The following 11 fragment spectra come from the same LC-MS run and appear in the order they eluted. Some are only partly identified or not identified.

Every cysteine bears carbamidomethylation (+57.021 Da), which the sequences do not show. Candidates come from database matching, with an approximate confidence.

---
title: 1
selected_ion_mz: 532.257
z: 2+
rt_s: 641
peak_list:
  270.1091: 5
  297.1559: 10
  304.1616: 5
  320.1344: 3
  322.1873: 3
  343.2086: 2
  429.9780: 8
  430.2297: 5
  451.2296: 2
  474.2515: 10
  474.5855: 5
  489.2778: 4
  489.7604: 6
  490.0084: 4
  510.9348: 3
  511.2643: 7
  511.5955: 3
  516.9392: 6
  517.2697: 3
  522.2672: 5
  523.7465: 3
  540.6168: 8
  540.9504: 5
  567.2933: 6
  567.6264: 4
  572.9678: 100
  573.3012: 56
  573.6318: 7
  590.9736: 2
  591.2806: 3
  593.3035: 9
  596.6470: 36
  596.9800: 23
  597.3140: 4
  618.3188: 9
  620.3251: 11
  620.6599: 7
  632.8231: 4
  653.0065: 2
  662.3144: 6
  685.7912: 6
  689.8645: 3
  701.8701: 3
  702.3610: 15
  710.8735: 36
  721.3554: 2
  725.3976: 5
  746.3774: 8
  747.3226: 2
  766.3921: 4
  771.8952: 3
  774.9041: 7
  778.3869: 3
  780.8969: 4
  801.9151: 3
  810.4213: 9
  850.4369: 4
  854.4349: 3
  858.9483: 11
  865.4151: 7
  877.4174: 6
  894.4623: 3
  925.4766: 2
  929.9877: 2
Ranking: no confident match
A peptide near this m/z would explain some peaks: EASGQAAEFR (2+, m/z 533.25): 322.1873 is y2, 451.2296 is y3, 522.2672 is y4, 593.3035 is y5, 778.3869 is y7, 865.4151 is y8

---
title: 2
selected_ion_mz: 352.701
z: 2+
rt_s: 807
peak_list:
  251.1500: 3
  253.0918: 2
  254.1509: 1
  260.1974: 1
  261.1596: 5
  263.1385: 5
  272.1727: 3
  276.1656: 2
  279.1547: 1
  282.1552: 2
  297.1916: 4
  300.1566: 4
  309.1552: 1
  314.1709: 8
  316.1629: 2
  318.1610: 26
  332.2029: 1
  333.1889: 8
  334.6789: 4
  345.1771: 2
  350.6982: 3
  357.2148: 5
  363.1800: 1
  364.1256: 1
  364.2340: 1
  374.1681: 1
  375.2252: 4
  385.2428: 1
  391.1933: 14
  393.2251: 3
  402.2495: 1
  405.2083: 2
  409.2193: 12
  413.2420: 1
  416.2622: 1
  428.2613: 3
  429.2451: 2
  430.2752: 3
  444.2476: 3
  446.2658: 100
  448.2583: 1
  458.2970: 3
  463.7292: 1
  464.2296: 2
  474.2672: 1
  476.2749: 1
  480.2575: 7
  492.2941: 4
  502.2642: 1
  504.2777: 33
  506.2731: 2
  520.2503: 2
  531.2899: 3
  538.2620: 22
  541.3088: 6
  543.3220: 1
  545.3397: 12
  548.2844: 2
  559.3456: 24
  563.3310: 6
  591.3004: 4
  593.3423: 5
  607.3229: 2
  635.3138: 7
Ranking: unidentified

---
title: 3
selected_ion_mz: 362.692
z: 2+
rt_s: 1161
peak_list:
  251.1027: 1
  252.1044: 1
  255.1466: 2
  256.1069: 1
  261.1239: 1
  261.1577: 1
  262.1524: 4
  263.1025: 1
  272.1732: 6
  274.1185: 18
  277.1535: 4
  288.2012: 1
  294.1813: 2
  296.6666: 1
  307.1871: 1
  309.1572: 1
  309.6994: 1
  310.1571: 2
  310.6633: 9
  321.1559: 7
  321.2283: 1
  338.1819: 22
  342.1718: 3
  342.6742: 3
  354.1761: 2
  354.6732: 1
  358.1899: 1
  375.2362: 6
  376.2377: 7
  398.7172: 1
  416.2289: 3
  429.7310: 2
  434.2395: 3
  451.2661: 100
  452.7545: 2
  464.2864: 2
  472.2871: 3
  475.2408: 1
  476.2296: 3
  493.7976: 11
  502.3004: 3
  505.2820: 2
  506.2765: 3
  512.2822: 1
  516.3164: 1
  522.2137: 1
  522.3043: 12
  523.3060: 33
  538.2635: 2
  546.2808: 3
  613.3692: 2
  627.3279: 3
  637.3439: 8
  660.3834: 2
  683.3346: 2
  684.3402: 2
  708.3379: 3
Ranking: no peptide assigned

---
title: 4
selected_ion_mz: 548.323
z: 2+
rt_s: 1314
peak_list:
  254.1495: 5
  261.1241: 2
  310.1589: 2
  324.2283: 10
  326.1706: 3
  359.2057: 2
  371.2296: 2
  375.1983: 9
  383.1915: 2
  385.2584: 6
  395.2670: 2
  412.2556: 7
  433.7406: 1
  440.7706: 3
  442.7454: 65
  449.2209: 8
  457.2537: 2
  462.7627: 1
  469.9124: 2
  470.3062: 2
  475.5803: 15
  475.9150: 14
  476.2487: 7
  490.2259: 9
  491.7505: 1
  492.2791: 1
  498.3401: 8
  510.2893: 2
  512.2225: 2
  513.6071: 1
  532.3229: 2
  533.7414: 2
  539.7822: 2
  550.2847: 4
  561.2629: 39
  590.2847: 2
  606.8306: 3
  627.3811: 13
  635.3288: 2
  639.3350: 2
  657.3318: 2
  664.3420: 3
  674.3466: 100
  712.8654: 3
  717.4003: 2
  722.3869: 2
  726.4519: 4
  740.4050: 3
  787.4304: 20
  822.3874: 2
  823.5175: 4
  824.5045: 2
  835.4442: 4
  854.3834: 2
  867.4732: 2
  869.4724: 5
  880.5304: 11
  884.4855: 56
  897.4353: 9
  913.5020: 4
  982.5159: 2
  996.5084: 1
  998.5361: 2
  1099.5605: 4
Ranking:
  LLEILTHEK	0.25
  other	0.75
Explained peaks: 869.4724 is y7
Likely co-fragmented peptide: SEGPVELPLR (2+, m/z 548.80): 385.2584 is y3, 498.3401 is y4, 627.3811 is y5, 726.4519 is y6, 880.5304 is y8

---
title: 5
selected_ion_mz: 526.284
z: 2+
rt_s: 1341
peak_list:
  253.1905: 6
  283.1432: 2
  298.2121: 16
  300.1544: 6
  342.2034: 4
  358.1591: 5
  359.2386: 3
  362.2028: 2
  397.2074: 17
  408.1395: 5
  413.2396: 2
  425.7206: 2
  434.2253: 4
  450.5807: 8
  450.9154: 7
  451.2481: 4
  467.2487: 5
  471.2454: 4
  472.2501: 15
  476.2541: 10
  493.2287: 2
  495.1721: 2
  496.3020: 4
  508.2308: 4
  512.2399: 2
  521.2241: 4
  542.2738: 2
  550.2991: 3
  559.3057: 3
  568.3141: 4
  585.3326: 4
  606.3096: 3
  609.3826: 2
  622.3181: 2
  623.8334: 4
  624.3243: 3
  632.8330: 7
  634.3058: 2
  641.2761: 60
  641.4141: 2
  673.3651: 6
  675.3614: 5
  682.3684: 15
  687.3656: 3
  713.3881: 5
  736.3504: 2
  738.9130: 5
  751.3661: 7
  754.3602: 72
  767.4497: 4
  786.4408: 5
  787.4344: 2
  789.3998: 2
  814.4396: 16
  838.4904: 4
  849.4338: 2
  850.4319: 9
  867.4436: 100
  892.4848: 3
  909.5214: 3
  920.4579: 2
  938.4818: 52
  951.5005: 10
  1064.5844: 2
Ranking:
  LALLDEYSK	0.85
  other	0.15
Explained peaks: 867.4436 is y7, 754.3602 is y6, 641.2761 is y5, 938.4818 is y8, 397.2074 is y3, 298.2121 is b3, 358.1591 is int. LDE, 408.1395 is int. DEY, 521.2241 is int. LDEY, 434.2253 is y7++, 471.2454 is int. LLDE, 342.2034 is int. LLD, 495.1721 is int. DEYS, 849.4338 is y7-H2O, 736.3504 is y6-H2O, 413.2396 is int. ALLD
Likely co-fragmented peptide: VLVEALHTQIPEAR (3+, m/z 525.97): 472.2501 is y4, 585.3326 is y5, 713.3881 is y6, 814.4396 is y7, 951.5005 is y8, 1064.5844 is y9

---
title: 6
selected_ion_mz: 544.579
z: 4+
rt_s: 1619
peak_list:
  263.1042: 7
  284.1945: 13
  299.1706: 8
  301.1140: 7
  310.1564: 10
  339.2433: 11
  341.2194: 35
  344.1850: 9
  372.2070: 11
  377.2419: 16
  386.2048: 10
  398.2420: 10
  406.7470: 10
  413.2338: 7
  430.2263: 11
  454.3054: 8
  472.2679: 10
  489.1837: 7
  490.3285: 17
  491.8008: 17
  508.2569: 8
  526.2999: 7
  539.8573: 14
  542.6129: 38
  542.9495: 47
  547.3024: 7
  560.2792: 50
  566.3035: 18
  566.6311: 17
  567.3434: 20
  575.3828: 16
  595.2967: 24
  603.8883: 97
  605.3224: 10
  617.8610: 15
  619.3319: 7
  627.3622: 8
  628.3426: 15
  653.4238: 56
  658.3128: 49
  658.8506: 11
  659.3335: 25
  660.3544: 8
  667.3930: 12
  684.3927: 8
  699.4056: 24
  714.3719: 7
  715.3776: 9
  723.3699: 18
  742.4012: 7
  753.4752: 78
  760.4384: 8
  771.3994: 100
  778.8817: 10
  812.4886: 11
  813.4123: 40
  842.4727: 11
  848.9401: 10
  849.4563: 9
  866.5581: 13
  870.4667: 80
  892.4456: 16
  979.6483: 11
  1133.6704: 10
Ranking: no reliable match

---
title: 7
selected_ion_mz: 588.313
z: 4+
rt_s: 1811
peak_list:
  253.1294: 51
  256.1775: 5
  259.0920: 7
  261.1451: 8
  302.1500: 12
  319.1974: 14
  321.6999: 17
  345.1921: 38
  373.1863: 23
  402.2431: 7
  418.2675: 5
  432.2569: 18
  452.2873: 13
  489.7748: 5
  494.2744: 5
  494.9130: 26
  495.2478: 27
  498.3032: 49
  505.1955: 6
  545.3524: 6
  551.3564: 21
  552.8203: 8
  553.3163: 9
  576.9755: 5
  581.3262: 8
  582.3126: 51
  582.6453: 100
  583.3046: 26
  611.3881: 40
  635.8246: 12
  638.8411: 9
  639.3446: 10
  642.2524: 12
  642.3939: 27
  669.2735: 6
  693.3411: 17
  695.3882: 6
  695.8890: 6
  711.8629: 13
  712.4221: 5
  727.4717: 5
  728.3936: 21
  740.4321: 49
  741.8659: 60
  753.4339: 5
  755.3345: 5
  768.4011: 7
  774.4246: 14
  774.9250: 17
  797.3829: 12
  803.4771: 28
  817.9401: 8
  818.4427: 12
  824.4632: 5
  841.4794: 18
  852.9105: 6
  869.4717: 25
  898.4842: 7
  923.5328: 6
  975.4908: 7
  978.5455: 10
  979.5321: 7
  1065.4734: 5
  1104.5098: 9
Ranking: no confident match
A peptide near this m/z would explain some peaks: VRLELEEPDYEHIFYVTAK (4+, m/z 588.55): 256.1775 is b2, 319.1974 is y3, 418.2675 is y4, 498.3032 is b4, 581.3262 is y5, 611.3881 is b5, 728.3936 is y6, 740.4321 is b6, 841.4794 is y7, 869.4717 is b7, 978.5455 is y8

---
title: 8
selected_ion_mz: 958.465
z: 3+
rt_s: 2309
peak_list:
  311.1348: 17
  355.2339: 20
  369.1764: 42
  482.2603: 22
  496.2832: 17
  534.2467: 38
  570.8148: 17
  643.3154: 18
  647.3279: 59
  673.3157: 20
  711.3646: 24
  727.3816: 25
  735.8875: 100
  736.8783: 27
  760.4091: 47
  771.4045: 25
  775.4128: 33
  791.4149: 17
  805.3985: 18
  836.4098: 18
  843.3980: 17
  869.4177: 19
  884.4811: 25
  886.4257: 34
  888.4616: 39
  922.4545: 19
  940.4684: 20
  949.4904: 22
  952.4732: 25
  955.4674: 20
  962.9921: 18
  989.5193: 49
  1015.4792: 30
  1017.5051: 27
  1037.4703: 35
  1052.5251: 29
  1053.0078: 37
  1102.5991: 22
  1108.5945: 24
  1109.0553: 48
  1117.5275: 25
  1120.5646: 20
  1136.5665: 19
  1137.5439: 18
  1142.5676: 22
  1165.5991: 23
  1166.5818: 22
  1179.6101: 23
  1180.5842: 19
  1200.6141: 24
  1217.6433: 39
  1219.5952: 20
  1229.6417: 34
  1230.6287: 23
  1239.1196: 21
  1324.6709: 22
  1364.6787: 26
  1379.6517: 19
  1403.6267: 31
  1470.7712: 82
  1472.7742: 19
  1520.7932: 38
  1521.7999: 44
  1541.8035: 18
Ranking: no reliable match

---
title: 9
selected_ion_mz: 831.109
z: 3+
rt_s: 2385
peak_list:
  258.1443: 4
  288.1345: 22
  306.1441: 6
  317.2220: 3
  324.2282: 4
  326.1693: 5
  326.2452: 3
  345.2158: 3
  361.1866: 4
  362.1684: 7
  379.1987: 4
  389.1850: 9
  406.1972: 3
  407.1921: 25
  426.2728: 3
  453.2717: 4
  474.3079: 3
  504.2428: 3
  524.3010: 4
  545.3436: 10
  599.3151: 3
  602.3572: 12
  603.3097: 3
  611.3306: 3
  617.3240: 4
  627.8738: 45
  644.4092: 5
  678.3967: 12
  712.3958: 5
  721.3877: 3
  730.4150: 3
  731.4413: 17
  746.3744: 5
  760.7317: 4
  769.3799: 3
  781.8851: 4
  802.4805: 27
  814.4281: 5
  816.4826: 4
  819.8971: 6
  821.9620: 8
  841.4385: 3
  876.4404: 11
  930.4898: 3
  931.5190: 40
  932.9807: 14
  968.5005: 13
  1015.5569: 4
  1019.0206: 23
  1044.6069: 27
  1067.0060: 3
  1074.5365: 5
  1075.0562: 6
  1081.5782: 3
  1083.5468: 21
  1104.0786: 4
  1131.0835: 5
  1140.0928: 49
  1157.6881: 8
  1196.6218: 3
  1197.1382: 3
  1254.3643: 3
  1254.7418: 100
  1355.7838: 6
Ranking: not identified
A peptide near this m/z would explain some peaks: ASFTPLLEASVASVLR (2+, m/z 830.97): 306.1441 is b3, 407.1921 is b4, 504.2428 is b5, 545.3436 is y5, 644.4092 is y6, 730.4150 is b7, 731.4413 is y7, 802.4805 is y8, 930.4898 is b9, 931.5190 is y9, 1044.6069 is y10, 1157.6881 is y11, 1254.7418 is y12, 1355.7838 is y13

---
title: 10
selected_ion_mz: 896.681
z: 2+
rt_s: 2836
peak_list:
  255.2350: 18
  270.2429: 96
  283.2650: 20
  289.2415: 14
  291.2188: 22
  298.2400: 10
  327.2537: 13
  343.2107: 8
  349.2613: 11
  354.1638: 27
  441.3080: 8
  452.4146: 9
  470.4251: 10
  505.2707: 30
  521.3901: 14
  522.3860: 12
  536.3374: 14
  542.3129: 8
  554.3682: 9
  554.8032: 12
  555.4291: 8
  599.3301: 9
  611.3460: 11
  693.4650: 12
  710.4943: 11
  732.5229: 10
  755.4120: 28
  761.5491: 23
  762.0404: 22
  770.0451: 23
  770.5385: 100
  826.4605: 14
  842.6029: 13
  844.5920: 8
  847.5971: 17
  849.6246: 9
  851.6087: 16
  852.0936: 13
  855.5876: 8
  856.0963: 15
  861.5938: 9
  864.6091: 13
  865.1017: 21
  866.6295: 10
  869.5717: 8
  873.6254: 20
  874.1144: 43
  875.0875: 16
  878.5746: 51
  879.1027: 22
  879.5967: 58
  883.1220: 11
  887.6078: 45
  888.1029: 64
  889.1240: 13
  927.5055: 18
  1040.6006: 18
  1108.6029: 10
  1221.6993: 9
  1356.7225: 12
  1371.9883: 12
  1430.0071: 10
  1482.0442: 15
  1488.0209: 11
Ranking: unassigned

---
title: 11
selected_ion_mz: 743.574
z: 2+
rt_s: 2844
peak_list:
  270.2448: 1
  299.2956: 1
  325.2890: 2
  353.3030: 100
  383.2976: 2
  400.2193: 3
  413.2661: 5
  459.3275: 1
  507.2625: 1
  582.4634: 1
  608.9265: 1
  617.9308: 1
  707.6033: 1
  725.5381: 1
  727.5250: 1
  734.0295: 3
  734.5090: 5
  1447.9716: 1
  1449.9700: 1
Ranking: no confident match

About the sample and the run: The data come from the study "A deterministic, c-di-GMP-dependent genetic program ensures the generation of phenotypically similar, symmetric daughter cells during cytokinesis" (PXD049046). Origin (species): Myxococcus xanthus. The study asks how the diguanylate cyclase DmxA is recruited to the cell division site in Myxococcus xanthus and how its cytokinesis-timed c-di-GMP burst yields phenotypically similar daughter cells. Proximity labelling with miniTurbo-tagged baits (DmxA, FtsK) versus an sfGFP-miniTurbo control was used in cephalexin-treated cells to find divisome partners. Experimental condition: material: cells; treatment: biotin 100 µM and cephalexin 35 µg/ml; time: 4 h; medium: 1% CTT liquid medium; extract: streptavidin enrichment of biotinylated proteins, on-bead tryptic digest. Peptides were produced with trypsin as the protease. Instrument = Orbitrap Exploris 480; fragmentation = HCD.